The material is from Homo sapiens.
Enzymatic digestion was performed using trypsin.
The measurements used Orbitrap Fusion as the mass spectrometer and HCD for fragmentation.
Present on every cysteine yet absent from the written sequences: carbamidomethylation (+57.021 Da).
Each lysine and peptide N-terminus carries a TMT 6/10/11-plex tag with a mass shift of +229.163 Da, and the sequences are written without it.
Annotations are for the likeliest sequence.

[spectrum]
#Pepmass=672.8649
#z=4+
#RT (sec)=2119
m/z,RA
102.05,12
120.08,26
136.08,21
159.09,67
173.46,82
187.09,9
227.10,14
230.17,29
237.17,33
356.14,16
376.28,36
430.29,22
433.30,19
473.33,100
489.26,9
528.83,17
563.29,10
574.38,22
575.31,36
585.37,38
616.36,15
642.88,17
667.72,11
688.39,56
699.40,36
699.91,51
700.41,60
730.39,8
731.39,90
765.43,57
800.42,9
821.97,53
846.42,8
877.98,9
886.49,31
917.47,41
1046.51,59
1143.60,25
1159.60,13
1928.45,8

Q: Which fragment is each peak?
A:
mz,ion
731.39,b4
159.09,immonium W
700.41,y9++ iso1
1046.51,b6
765.43,y10++
821.97,y11++
699.91,y9++
917.47,b5
585.37,y7++
699.40,y5
886.49,y12++
230.17,whole tag
430.29,b2
528.83,y6++
642.88,y8++
616.36,b3
1159.60,b7
102.05,immonium E
877.98,y12-NH3++
489.26,y3

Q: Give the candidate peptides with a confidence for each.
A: TVWDWELMNDIKPIWQR [firm]

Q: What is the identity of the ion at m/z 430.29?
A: You are looking at b2 at m/z 430.29, which corresponds to the first 2 residues (TV), charge 1+.

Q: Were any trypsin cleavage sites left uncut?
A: Count: 0.

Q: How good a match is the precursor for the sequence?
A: By calculation the m/z is 672.8648, which means an error of +0.2 ppm.

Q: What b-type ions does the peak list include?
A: b2, b3, b4, b5, b6 and b7.